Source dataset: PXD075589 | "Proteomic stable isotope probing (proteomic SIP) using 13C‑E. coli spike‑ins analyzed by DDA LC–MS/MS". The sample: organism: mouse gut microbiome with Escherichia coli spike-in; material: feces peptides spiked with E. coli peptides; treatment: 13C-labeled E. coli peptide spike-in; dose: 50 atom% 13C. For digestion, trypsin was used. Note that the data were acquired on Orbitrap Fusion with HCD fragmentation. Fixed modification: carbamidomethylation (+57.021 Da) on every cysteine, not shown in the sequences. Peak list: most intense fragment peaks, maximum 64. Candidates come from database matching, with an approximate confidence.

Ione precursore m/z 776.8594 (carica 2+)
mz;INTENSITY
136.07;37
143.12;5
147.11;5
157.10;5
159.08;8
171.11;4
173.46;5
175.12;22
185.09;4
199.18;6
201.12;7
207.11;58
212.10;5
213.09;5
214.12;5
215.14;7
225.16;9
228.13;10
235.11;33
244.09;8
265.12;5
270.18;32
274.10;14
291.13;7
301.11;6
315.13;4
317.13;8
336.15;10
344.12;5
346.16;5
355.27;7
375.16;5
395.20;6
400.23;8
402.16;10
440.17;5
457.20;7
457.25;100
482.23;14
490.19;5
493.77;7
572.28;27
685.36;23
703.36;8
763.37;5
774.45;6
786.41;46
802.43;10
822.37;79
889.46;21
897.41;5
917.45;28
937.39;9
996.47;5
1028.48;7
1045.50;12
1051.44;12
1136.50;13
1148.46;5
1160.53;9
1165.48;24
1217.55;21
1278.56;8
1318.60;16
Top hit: AYTGDQMTLDGPQR [99%]
PTMs: none; Calculated monoisotopic mass: 1551.6988 Da; Cleavages seen: 11 of 13; Observed mass: 1551.704 Da
Annotation:
136.07  imm(Y)
159.08  int(TG)
175.12  y1
207.11  a2
215.14  int(TL)
235.11  b2
244.09  int(DQ)
265.12  int(YT)
274.10  int(TGD)
301.11  int(GDQ)
336.15  b3
375.16  b4-H2O
400.23  y3
402.16  int(TGDQ)
457.25  y4
490.19  b5-H2O
572.28  y5
685.36  y6
786.41  y7
917.45  y8
1028.48  y9-NH3
1045.50  y9
1160.53  y10
1217.55  y11
1318.60  y12